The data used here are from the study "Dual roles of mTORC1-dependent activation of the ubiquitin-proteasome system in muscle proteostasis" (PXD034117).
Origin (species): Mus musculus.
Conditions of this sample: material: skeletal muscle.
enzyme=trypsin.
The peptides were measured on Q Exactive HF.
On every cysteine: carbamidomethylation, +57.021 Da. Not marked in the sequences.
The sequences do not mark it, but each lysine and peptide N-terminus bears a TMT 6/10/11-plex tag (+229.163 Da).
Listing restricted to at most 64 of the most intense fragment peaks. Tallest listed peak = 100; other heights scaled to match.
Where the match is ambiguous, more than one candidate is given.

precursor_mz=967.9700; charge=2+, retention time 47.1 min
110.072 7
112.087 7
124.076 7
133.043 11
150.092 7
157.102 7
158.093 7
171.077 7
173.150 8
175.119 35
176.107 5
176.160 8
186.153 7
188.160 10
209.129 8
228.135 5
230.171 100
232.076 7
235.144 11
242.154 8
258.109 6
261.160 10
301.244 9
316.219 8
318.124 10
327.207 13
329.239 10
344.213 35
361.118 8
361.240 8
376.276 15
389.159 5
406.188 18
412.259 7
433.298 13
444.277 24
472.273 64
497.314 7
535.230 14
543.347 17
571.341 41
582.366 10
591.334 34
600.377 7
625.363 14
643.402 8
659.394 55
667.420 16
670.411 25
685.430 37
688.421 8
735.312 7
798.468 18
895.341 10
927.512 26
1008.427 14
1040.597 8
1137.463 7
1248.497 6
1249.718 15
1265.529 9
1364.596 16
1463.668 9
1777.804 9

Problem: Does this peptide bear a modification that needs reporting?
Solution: No.

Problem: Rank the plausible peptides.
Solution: NQVVQEICAEEACR
Match confidence: firm

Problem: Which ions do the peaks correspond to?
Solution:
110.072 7 [unknown]
112.087 7 [imm(R-NH3)]
124.076 7 [unknown]
133.043 11 [imm(C(cam))]
150.092 7 [unknown]
157.102 7 [unknown]
158.093 7 [y1-NH3]
171.077 7 [unknown]
173.150 8 [unknown]
175.119 35 [y1]
176.107 5 [unknown]
176.160 8 [unknown]
186.153 7 [unknown]
188.160 10 [unknown]
209.129 8 [unknown]
228.135 5 [int QV]
230.171 100 [tag ion]
232.076 7 [int CA]
235.144 11 [unknown]
242.154 8 [unknown]
258.109 6 [int QE]
261.160 10 [unknown]
301.244 9 [unknown]
316.219 8 [a1]
318.124 10 [y2-NH3]
327.207 13 [unknown]
329.239 10 [unknown]
344.213 35 [b1]
361.118 8 [int CAE]
361.240 8 [unknown]
376.276 15 [unknown]
389.159 5 [y3-NH3]
406.188 18 [y3]
412.259 7 [unknown]
433.298 13 [unknown]
444.277 24 [a2]
472.273 64 [b2]
497.314 7 [unknown]
535.230 14 [y4]
543.347 17 [a3]
571.341 41 [b3]
582.366 10 [unknown]
591.334 34 [unknown]
600.377 7 [unknown]
625.363 14 [unknown]
643.402 8 [unknown]
659.394 55 [unknown]
667.420 16 [unknown]
670.411 25 [b4]
685.430 37 [unknown]
688.421 8 [unknown]
735.312 7 [y6]
798.468 18 [b5]
895.341 10 [y7]
927.512 26 [b6]
1008.427 14 [y8]
1040.597 8 [b7]
1137.463 7 [y9]
1248.497 6 [y10-NH3]
1249.718 15 [unknown]
1265.529 9 [y10]
1364.596 16 [y11]
1463.668 9 [y12]
1777.804 9 [unknown]

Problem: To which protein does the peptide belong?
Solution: Collagen alpha-6(VI) chain (Col6a6, Q8C6K9), residues 603 to 616.